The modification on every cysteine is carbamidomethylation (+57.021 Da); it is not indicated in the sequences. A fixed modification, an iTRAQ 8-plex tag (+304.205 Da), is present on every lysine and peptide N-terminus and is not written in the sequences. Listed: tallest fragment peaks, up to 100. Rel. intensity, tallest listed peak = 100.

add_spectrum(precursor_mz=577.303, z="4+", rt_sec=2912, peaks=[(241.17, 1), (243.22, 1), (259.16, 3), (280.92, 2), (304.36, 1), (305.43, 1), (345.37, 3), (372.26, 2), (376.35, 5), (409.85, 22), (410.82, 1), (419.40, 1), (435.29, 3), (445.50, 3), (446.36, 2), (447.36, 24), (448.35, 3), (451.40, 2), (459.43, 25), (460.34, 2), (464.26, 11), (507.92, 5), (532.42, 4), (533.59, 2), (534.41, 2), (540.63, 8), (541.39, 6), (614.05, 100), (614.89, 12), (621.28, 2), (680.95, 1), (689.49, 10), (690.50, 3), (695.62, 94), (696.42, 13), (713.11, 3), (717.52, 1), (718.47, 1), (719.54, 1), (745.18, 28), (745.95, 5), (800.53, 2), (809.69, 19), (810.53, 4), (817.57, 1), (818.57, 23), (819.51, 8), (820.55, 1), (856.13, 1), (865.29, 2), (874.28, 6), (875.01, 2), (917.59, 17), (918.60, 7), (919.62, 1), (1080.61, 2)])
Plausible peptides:
1. AALEEVYPDLTPEENRR (confident, 99%)
Formula: C93[13C]7H160N27[15N]O34; Theoretical neutral mass: 2305.1857 Da; Cleavages seen: 9 of 16; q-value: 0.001; Measured neutral mass: 2305.183 Da
Identified fragments:
| m/z | ion |
|---|---|
| 451.40 | y7++ |
| 507.92 | y8++ |
| 614.05 | y10++ |
| 695.62 | y11++ |
| 464.26 | y11+++ |
| 809.69 | y13++ |
| 874.28 | y14++ |
| 376.35 | b1+ |
| 447.36 | b2+ |
| 689.49 | b4+ |
| 818.57 | b5+ |
| 917.59 | b6+ |
| 459.43 | b6++ |
| 1080.61 | b7+ |
| 532.42 | a3+ |
| 409.85 | y10+++ or b5++ |
| 745.18 | y12++ or b11-H2O++ |
| 448.35 | b2+ M+1 |
| 690.50 | b4+ M+1 |
| 819.51 | b5+ M+1 |
| 918.60 | b6+ M+1 |

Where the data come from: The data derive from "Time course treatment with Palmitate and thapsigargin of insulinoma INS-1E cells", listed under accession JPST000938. The sample material stems from Rattus rattus. Sample conditions: material: INS-1E insulinoma cells; strain: INS-1E. For digestion, trypsin was used. Setup: LTQ Orbitrap Velos, CID. Fragment tolerance: 0.5 m/z.